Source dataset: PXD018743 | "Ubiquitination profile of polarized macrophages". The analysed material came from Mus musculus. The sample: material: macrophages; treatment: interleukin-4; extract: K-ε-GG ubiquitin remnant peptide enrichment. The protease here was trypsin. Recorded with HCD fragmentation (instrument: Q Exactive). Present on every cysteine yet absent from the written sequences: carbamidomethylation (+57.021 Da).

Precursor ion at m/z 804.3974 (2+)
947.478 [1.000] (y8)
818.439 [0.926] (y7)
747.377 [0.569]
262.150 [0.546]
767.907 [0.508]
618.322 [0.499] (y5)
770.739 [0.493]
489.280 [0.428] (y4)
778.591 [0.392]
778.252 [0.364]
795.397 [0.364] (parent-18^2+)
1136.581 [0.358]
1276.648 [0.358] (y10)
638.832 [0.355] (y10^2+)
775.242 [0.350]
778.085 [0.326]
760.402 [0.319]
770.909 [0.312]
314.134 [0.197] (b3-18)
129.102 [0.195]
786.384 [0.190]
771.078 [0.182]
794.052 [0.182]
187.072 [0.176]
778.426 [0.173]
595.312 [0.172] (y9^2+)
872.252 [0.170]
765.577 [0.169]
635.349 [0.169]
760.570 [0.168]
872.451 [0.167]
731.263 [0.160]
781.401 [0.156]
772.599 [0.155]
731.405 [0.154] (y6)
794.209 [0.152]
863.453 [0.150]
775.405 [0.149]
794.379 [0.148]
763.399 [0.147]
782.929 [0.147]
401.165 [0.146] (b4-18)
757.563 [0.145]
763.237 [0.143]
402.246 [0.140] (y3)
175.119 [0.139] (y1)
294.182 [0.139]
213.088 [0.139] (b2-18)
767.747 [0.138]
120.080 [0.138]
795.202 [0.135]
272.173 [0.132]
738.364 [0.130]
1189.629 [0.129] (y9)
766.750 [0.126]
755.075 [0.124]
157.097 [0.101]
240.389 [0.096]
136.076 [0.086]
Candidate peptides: {"(+42.01)-STTSK(+114.04)ESLESNLR": "firm"}
Modifications: acetylation on the N-terminus and a diglycine remnant of ubiquitin on K5
Theoretical neutral mass: 1606.7798 Da
Error: +0.3 ppm
Share of listed intensity explained: 35%
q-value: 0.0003
Protein's organism: Mus musculus